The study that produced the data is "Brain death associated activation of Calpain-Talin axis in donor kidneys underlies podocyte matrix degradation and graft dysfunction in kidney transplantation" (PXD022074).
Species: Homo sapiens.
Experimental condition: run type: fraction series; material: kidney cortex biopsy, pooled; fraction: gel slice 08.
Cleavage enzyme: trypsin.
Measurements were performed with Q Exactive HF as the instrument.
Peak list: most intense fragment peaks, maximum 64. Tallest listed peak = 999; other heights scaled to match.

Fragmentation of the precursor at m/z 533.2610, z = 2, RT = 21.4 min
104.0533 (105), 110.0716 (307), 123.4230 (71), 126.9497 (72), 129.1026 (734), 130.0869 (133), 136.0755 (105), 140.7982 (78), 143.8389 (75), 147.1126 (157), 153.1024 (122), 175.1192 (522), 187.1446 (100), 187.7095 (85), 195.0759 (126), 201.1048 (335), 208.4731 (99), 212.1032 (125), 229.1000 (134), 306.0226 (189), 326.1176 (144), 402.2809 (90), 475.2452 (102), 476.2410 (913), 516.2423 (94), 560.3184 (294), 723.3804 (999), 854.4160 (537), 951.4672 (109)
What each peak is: 104.0533 -> imm. M, 136.0755 -> imm. Y, 175.1192 -> y1, 195.0759 -> b2-NH3, 201.1048 -> internal PM-CO, 212.1032 -> b2, 229.1000 -> internal PM, 326.1176 -> b3-NH3, 476.2410 -> y7 2+, 560.3184 -> y4, 723.3804 -> y5, 854.4160 -> y6, 951.4672 -> y7
Rank 1: NPMYQKER (confident, 99%)
Elemental formula: C45H72N14O14S
Monoisotopic mass: 1064.5073 Da
Share of listed intensity explained: 64%
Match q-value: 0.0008
Order taken from the database: Q5-E7